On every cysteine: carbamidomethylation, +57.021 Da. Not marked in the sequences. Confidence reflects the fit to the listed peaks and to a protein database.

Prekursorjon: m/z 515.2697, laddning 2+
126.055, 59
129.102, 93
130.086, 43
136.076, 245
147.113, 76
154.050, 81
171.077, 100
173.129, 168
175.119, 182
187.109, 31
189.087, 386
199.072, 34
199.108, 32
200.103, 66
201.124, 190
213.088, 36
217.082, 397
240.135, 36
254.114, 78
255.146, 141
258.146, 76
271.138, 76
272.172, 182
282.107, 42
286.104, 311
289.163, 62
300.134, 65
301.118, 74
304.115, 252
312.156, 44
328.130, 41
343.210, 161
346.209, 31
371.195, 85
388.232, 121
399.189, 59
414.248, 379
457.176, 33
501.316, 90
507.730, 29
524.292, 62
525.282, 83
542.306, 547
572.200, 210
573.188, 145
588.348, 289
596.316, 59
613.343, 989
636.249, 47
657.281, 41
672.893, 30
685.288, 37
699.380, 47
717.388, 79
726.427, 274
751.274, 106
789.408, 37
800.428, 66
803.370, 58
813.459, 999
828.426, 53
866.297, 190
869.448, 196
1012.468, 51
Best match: SESLAQAAPR (confidence 0.99)
Modified residues: none | Chemical formula: C42H72N14O16 | Mass error: -0.2 ppm | Intensity explained: 63% | Backbone bonds with an ion: 8 of 9 | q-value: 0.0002 | From protein: ATP-dependent RNA helicase DDX24 (Ddx24, Q9ESV0) | Location: 144-153 | Species: Mus musculus | Neutral mass: 1028.525 Da
Peak annotations:
126.055, 59 ?
129.102, 93 ?
130.086, 43 ?
136.076, 245 ?
147.113, 76 ?
154.050, 81 ?
171.077, 100 ?
173.129, 168 internal-SL-CO
175.119, 182 y1
187.109, 31 ?
189.087, 386 a2
199.072, 34 b2-H2O
199.108, 32 ?
200.103, 66 internal-AQ
201.124, 190 internal-SL
213.088, 36 ?
217.082, 397 b2
240.135, 36 internal-AAP
254.114, 78 ?
255.146, 141 y2-NH3
258.146, 76 ?
271.138, 76 ?
272.172, 182 y2
282.107, 42 ?
286.104, 311 b3-H2O
289.163, 62 ?
300.134, 65 ?
301.118, 74 ?
304.115, 252 b3
312.156, 44 ?
328.130, 41 ?
343.210, 161 y3
346.209, 31 ?
371.195, 85 ?
388.232, 121 ?
399.189, 59 b4-H2O
414.248, 379 y4
457.176, 33 ?
501.316, 90 ?
507.730, 29 ?
524.292, 62 ?
525.282, 83 y5-NH3
542.306, 547 y5
572.200, 210 ?
573.188, 145 ?
588.348, 289 ?
596.316, 59 y6-NH3
613.343, 989 y6
636.249, 47 ?
657.281, 41 ?
672.893, 30 ?
685.288, 37 ?
699.380, 47 ?
717.388, 79 ?
726.427, 274 y7
751.274, 106 ?
789.408, 37 ?
800.428, 66 ?
803.370, 58 ?
813.459, 999 y8
828.426, 53 ?
866.297, 190 ?
869.448, 196 ?
1012.468, 51 ?

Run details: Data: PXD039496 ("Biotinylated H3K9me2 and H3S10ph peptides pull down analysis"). The sample material stems from Mus musculus. Sample conditions: strain: EGFP-SSC cell line; material: spermatogonial stem cell lysate; treatment: H3S10ph peptide bait; time: 48 h differentiation co-culture; extract: biotin-streptavidin peptide pull-down, on-bead digest. Enzyme: trypsin. Instrument used: Orbitrap Fusion Lumos. The peak lists were processed by MaxQuant, which moves fragments of known charge to their 1+ m/z.